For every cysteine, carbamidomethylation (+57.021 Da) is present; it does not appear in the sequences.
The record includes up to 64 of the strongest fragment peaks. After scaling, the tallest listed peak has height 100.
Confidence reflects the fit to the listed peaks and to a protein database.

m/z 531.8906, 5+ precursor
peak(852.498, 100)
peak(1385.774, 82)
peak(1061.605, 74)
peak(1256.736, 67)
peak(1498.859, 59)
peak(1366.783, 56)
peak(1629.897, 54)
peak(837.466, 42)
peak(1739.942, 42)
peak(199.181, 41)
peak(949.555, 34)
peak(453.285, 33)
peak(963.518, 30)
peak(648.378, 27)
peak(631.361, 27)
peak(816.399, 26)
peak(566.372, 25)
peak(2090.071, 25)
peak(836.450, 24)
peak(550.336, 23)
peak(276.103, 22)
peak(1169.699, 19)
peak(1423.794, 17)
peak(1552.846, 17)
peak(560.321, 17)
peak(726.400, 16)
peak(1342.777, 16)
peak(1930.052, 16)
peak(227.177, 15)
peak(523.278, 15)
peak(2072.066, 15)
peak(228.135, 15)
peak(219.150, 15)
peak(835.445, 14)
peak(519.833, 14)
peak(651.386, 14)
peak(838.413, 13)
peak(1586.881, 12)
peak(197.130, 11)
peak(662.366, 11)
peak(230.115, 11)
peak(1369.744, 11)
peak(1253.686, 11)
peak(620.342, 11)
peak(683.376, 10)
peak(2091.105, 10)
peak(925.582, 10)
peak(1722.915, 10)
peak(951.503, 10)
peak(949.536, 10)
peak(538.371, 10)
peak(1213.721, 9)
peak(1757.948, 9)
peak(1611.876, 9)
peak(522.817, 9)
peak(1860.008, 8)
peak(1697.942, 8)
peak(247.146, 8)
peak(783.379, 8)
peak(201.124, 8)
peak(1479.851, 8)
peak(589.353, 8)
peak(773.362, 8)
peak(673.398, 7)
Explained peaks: -
Ranked matches: no reliable match

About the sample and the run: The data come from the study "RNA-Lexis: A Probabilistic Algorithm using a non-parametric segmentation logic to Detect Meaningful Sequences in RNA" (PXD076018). The sample derives from Homo sapiens. Protease: trypsin. Measurements were performed with Orbitrap Exploris 480 as the instrument. Fragment peaks have been charge-reduced to 1+ wherever their charge could be determined.